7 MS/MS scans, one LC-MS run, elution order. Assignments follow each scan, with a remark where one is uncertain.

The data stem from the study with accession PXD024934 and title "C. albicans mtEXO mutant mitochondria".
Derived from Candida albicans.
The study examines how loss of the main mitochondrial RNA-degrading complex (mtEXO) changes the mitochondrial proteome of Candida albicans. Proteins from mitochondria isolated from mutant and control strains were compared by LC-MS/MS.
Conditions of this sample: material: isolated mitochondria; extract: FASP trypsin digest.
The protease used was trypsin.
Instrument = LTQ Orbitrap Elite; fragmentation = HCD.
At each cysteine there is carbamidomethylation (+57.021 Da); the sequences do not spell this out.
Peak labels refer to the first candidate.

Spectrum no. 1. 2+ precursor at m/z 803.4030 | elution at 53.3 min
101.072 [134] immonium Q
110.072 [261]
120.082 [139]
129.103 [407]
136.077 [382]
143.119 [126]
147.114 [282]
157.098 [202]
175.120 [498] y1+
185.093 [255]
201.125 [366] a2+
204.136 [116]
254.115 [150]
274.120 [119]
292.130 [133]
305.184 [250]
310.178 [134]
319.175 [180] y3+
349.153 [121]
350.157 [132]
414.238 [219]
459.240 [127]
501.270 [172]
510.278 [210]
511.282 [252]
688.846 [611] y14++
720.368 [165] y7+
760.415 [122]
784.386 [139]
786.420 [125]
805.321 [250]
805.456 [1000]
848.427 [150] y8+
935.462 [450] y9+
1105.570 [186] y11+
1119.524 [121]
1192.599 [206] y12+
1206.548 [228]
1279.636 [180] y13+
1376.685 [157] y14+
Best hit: DIPSSGLSQNTSVGSR as its M+1 isotope (almost certain)
PTMs: none | Backbone bonds with an ion: 9 of 15 | Protein: Uncharacterized protein (CAALFM_C111200WA, A0A1D8PF42)

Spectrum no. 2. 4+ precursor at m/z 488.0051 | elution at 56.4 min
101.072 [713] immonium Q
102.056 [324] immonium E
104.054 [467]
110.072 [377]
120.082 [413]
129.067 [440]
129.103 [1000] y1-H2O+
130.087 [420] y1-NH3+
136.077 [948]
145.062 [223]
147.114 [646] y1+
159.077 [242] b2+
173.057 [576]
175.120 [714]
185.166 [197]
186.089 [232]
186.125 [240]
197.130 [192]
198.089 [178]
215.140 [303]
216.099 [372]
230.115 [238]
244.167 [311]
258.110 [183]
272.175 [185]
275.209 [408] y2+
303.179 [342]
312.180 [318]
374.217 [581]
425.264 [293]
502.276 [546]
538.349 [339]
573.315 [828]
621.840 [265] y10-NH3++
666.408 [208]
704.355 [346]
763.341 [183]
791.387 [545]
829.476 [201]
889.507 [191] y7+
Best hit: TGQETATQEIEELKDKK as its M+1 isotope (more likely than not)

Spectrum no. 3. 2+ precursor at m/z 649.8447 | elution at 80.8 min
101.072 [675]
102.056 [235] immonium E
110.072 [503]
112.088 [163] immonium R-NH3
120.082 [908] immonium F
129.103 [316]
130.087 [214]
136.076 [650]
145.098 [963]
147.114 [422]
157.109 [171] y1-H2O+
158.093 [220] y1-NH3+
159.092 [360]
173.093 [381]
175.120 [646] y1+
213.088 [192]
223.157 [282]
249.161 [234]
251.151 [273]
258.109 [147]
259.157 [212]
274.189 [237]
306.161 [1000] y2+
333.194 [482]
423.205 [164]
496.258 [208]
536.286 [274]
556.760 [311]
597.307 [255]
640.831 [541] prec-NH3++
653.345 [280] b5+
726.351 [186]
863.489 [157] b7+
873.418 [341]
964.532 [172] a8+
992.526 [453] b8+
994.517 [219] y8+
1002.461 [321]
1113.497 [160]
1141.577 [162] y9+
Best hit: RFTTFPIEMR as its M+1 isotope (almost certain)
PTMs: none | Backbone bonds with an ion: 6 of 9 | Protein: Large ribosomal subunit protein mL40 (CAALFM_C108520CA, Q59QC1)

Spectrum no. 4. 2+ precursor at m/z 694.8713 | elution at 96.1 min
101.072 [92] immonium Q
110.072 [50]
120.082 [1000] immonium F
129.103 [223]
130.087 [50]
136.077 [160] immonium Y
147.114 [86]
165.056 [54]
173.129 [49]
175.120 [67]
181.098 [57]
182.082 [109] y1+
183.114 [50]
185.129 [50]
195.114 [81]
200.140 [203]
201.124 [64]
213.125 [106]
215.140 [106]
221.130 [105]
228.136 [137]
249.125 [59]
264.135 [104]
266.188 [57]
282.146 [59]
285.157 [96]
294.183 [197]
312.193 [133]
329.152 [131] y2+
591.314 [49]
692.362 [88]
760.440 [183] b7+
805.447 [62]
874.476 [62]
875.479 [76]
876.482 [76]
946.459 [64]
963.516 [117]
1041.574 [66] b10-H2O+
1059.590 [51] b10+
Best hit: KLFQATAPTTFY as its M+1 isotope (more likely than not)

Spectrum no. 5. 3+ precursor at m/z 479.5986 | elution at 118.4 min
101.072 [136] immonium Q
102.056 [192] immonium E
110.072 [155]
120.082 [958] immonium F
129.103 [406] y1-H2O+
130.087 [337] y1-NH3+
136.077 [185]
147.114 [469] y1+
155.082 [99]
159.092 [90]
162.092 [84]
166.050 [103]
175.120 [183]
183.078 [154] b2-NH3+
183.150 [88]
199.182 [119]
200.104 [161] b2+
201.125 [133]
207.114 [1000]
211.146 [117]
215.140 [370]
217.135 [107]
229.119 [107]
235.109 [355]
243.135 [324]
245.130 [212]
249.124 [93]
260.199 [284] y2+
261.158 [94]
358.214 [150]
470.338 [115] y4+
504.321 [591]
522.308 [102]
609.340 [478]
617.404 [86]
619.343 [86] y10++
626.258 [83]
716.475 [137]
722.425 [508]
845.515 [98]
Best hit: AQFEQLVEPLIK with a sodium ion in place of a proton (+21.982 Da) (unlocalised) (about even)

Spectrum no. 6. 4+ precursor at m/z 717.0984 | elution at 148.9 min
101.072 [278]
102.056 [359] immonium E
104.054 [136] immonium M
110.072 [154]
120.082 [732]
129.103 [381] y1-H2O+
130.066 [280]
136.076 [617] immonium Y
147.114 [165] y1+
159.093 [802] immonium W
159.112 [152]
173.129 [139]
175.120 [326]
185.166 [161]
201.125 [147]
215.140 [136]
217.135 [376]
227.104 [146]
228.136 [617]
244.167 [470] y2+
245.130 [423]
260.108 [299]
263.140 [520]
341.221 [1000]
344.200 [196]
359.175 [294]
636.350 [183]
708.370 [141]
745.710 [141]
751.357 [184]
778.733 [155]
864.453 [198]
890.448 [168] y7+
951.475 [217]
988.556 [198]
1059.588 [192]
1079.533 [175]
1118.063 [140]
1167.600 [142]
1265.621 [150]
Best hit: KGDEPVAKEDSEYPEWLWTMLDPK as its M+2 isotope (about even)

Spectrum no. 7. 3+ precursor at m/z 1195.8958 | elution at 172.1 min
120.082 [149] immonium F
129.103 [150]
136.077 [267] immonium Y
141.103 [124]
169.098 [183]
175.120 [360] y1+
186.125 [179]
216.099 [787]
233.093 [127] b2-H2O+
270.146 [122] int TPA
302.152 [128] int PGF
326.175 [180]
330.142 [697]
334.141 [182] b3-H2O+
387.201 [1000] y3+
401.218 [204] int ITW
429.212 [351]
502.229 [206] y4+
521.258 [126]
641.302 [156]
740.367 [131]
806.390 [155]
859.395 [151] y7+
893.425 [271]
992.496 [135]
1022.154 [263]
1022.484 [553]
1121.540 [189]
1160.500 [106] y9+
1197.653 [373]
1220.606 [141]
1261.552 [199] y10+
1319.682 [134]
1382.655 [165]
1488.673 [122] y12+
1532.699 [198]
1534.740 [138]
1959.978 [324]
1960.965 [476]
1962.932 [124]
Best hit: YSTPAPGFGPTTFTEVLDDVNITWDKNDDPDR as its M+2 isotope (highly likely)
PTMs: none | Backbone bonds with an ion: 7 of 31 | Protein: Nuc2p (NUC2, Q5AH07)